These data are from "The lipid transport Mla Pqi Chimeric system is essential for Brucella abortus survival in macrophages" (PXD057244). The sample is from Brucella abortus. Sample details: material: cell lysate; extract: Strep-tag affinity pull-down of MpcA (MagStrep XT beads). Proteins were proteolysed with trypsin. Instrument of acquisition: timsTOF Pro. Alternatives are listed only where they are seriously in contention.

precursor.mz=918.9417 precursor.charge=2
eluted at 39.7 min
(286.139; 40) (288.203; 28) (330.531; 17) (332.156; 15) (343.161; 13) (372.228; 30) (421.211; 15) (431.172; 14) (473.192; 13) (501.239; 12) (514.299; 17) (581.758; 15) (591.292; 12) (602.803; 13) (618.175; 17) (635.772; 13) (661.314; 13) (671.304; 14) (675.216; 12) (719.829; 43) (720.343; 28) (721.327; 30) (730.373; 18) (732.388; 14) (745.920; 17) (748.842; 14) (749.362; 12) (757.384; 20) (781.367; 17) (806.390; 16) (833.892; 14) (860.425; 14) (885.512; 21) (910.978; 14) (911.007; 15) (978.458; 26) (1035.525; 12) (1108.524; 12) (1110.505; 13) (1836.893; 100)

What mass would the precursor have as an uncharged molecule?
1835.869 Da, the result of (m/z minus 1.00728) times 2.

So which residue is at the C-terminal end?
Arginine, written R.

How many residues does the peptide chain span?
The peptide is 18 residues long.

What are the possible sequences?
GLDLPAYETAGSAGMDLR [0.99]

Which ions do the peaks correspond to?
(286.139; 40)[b3] (288.203; 28)[y2] (330.531; 17)[?] (332.156; 15)[?] (343.161; 13)[?] (372.228; 30)[?] (421.211; 15)[?] (431.172; 14)[?] (473.192; 13)[?] (501.239; 12)[?] (514.299; 17)[?] (581.758; 15)[?] (591.292; 12)[y5] (602.803; 13)[?] (618.175; 17)[?] (635.772; 13)[?] (661.314; 13)[?] (671.304; 14)[y13++] (675.216; 12)[?] (719.829; 43)[y14++] (720.343; 28)[?] (721.327; 30)[?] (730.373; 18)[b7] (732.388; 14)[?] (745.920; 17)[?] (748.842; 14)[?] (749.362; 12)[y7] (757.384; 20)[?] (781.367; 17)[?] (806.390; 16)[y8] (833.892; 14)[y16++] (860.425; 14)[?] (885.512; 21)[?] (910.978; 14)[?] (911.007; 15)[?] (978.458; 26)[y10] (1035.525; 12)[?] (1108.524; 12)[?] (1110.505; 13)[?] (1836.893; 100)[?]

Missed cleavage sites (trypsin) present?
No site was missed.